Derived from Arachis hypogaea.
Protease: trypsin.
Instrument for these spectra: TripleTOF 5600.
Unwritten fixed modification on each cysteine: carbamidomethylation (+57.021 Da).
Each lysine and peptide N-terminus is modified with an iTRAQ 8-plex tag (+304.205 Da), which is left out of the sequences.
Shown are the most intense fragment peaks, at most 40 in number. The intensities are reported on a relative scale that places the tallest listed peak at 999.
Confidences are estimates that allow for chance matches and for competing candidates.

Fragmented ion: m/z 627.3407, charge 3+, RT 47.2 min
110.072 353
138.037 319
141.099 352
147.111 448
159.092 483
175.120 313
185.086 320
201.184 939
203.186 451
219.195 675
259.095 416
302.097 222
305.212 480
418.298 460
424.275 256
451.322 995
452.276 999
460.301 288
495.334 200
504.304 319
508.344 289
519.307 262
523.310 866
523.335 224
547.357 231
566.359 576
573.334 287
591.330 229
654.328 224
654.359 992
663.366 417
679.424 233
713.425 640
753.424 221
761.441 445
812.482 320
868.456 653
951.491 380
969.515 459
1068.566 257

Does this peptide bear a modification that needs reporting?
The answer is no.

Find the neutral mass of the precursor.
1879.000 Da, the result of (m/z minus 1.00728) times 3.

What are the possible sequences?
FAMVDTVVFDK [confident, 99%]

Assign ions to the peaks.
  305.212 intact tag
  451.322 y_1
  452.276 b_1
  523.310 b_2
  654.359 b_3
  713.425 y_3
  753.424 b_4
  812.482 y_4
  868.456 b_5
  951.491 b_6-H2O
  969.515 b_6
  1068.566 b_7

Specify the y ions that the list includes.
y1, y3 and y4.

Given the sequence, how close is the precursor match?
The calculated m/z comes out at 627.3531, for an error of -19.8 ppm.